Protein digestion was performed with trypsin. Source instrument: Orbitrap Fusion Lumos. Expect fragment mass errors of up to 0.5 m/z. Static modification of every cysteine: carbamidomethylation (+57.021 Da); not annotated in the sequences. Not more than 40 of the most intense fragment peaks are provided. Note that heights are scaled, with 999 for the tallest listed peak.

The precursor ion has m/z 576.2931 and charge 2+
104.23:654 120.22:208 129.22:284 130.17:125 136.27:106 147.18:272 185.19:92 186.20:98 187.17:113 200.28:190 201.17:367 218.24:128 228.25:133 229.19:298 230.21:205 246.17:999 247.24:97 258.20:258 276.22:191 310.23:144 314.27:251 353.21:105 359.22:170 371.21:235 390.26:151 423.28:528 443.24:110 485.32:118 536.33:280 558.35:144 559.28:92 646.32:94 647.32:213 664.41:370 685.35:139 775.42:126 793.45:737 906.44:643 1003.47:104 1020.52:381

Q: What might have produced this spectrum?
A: MNIEQIFEK (high, 99%)

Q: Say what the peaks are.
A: 120.22 [immonium F]; 129.22 [y(1)-H2O]; 147.18 [y(1)]; 218.24 [a(2)]; 228.25 [b(2)-H2O]; 229.19 [b(2)-NH3]; 246.17 [b(2)]; 258.20 [y(2)-H2O]; 276.22 [y(2)]; 359.22 [b(3)]; 423.28 [y(3)]; 536.33 [y(4)]; 664.41 [y(5)]; 775.42 [y(6)-H2O]; 793.45 [y(6)]; 906.44 [y(7)]; 1020.52 [y(8)]

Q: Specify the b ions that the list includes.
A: b2 and b3.

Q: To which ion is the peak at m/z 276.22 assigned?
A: Identity of m/z 276.22: y(2) - the last 2 residues (EK), charge 1+.

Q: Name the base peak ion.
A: m/z: 246.17 | Ion: b(2) | Description: the first 2 residues (MN), charge 1+

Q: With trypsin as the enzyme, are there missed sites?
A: No missed cleavages.